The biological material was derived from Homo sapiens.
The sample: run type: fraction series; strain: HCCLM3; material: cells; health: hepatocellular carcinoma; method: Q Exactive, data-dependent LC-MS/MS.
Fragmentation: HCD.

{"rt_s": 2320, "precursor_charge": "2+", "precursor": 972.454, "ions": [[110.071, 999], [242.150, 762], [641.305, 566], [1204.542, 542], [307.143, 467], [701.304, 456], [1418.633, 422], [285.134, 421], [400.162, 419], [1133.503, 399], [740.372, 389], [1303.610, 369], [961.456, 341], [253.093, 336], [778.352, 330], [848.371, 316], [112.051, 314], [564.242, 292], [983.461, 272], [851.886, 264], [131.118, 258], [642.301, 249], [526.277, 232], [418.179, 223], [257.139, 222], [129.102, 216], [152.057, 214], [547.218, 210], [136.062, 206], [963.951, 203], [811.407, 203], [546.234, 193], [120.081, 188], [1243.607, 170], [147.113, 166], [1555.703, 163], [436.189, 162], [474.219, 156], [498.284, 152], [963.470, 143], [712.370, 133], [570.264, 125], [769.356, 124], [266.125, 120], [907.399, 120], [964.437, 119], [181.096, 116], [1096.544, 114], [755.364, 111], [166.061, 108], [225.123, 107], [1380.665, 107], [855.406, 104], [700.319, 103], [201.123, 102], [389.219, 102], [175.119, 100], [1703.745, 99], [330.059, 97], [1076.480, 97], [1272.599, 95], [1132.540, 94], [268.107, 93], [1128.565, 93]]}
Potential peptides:
- LQFHDVAGDIFHQQ(+0.98)C(+57.02)K - 0.95
Mods: deamidation on Q14 and carbamidomethylation on C15 | Chemical formula: C86H126N24O26S | Backbone bonds with an ion: 14 of 15 | Protein: Glucose-6-phosphate 1-dehydrogenase (G6PD, P11413) | Position in protein: 371-386 | Species: Homo sapiens | Measured neutral mass: 1942.893 Da | Residues the ladder does not order: L1-Q2
Assigned peaks: 147.113 is y(1), 307.143 is y(2), 436.189 is y(3), 564.242 is y(4), 701.304 is y(5), 848.371 is y(6), 961.456 is y(7), 1076.480 is y(8), 1133.503 is y(9), 1204.542 is y(10), 1303.610 is y(11), 1418.633 is y(12), 1555.703 is y(13), 778.352 is y(13) 2+, 851.886 is y(14) 2+, 242.150 is b(2), 389.219 is b(3), 526.277 is b(4), 641.305 is b(5), 740.372 is b(6), 811.407 is b(7), 983.461 is b(9), 1096.544 is b(10), 1243.607 is b(11), 1380.665 is b(12), 129.102 is y(1)-H2O, 418.179 is y(3)-H2O, 546.234 is y(4)-H2O, 547.218 is y(4)-NH3, 907.399 is y(15)-NH3 2+, 225.123 is b(2)-NH3, 498.284 is a(4), 963.951 is precursor-NH3 2+, 253.093 is int(HD), 257.139 is int(FH-CO), 266.125 is int(HQ), 285.134 is int(FH), 400.162 is int(FHD), 110.071 is H immonium, 120.081 is F immonium